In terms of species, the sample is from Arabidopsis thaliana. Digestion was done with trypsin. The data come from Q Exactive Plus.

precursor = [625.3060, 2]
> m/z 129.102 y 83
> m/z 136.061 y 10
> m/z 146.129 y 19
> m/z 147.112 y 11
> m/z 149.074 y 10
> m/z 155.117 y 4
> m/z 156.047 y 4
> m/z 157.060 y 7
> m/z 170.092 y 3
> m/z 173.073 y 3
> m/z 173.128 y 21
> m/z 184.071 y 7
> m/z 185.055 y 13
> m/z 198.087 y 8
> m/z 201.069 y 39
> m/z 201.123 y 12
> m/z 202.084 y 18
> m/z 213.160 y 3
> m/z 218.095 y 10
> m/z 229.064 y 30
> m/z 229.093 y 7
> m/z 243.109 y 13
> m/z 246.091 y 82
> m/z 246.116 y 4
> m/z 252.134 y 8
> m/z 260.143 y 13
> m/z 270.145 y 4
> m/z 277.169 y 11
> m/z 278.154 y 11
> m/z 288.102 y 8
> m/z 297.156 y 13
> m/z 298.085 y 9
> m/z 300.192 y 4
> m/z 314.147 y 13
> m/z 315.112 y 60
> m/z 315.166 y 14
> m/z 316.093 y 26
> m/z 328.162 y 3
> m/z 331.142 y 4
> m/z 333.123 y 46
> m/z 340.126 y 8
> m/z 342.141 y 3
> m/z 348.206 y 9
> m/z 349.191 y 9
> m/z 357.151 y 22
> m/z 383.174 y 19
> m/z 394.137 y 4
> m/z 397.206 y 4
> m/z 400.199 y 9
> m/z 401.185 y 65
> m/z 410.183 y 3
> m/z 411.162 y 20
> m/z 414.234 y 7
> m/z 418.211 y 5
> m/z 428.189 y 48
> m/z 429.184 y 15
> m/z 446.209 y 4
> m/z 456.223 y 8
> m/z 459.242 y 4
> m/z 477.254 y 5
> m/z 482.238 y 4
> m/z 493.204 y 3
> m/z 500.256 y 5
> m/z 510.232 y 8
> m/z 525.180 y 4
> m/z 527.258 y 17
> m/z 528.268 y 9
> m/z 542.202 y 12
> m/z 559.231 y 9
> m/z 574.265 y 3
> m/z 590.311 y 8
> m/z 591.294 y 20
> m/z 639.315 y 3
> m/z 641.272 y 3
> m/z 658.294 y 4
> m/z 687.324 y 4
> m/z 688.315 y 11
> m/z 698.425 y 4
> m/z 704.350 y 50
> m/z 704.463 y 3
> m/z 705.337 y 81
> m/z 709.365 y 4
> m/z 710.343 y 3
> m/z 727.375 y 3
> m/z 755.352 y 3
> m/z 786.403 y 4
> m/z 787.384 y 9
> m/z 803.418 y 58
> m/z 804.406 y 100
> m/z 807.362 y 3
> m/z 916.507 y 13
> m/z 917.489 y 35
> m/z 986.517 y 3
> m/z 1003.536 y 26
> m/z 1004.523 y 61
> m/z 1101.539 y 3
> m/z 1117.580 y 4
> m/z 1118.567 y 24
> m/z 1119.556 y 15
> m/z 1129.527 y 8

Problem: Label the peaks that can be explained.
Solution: y1 (147.112) | y2 (278.154) | y3 (349.191) | y4 (477.254) | y5 (591.294) | y6 (705.337) | y7 (804.406) | y8 (917.489) | y9 (1004.523) | y10 (1118.567) | b2 (246.091) | b3 (333.123) | b4 (446.209) | y1-H2O (129.102) | y2-H2O (260.143) | y4-H2O (459.242) | y5-NH3 (574.265) | y6-NH3 (688.315) | y7-NH3 (787.384) | y9-H2O (986.517) | y10-NH3 (1101.539) | b2-NH3 (229.064) | b3-H2O (315.112) | b3-NH3 (316.093) | b4-NH3 (429.184) | b7-H2O (755.352) | a2 (218.095) | a4 (418.211) | int. SL-CO (173.128) | int. NS-H2O (184.071) | int. SL (201.123) | int. NS (202.084) | int. LV (213.160) | int. NN (229.093) | int. NQ (243.109) | int. NSL-H2O (297.156) | int. SLV (300.192) | int. NQA (314.147) | int. NSL (315.166) | int. VNN (328.162) | int. QAM (331.142) | int. NNQ (357.151) | int. NSLV (414.234) | int. NNQA (428.189) | int. VNNQ (456.223)

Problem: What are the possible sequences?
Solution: MNSLVNNQAMK - confident, 99%

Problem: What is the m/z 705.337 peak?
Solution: The ion at m/z 705.337 is y6, corresponding to the last 6 residues (NNQAMK), charge 1+.

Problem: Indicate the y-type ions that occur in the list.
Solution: y1, y2, y3, y4, y5, y6, y7, y8, y9 and y10.

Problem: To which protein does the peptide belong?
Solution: Auxin-responsive protein IAA12 (IAA12, Q38830), residues 81 to 91; it is shared, with other genes numbering 3.

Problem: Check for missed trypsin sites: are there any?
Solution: No, none.